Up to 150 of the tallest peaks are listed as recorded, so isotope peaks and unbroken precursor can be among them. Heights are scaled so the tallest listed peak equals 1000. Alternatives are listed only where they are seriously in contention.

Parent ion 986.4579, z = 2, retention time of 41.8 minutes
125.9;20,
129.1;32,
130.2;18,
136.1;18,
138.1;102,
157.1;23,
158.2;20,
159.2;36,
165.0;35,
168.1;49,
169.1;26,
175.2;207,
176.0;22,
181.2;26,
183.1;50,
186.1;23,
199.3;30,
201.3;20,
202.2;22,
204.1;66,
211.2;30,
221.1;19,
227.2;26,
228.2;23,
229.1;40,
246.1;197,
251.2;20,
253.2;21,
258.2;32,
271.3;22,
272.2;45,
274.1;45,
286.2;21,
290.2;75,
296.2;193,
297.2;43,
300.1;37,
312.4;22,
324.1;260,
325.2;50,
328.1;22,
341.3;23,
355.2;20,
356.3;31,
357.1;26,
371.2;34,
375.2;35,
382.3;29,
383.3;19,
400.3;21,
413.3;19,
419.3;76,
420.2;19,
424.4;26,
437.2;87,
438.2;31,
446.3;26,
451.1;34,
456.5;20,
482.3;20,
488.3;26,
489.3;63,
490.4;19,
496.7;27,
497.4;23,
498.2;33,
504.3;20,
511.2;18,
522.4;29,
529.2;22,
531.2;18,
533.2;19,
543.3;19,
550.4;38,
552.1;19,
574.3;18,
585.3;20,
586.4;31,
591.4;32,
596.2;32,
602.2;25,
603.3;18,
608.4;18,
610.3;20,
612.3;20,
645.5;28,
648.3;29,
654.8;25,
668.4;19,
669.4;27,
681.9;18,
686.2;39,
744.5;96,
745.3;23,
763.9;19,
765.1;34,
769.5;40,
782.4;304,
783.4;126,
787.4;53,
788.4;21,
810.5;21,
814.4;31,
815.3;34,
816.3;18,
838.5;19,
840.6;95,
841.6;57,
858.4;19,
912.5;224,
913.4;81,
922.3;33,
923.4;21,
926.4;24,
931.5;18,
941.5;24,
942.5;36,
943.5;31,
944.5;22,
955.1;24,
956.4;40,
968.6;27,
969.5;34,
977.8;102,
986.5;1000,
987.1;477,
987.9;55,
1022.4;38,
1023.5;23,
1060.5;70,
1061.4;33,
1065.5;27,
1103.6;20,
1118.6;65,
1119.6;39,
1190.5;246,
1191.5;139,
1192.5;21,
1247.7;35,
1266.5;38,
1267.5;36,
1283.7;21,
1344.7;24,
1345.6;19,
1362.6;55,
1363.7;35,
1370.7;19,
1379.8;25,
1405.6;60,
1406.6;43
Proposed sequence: HWILPQDYDHAQAEAR + a sodium ion in place of a proton (+21.982 Da) (site open)
Estimated probability: 90%
Protein match: Reticulocalbin-1 (RCN1, Q15293) | Measured neutral mass: 1970.901 Da
Peaks accounted for: Imm-Y 136.1 | y1-18 157.1 | Imm-W 159.2 | y1 175.2 | y2-17 229.1 | y2 246.1 | a2 296.2 | b2 324.1 | y3 375.2 | b3-18 419.3 | b3-18 iso1 420.2 | b3 437.2 | b3 iso1 438.2 | y4 446.3 | a4 522.4 | b4 550.4 | y5 574.3 | y6 645.5 | y7 782.4 | y7 iso1 783.4 | b7 912.5 | b7 iso1 913.4 | p-18^2+ 977.8 | y9 1060.5 | y9 iso1 1061.4 | b9 1190.5 | b9 iso1 1191.5 | a11 1370.7 | y12-17 1405.6 | y12-17 iso1 1406.6

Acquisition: Origin (species): Homo sapiens. Digestion of the proteins employed trypsin. MS instrument: Q Exactive HF | fragmentation: HCD. MS2 resolution: low (0.5 m/z tolerance).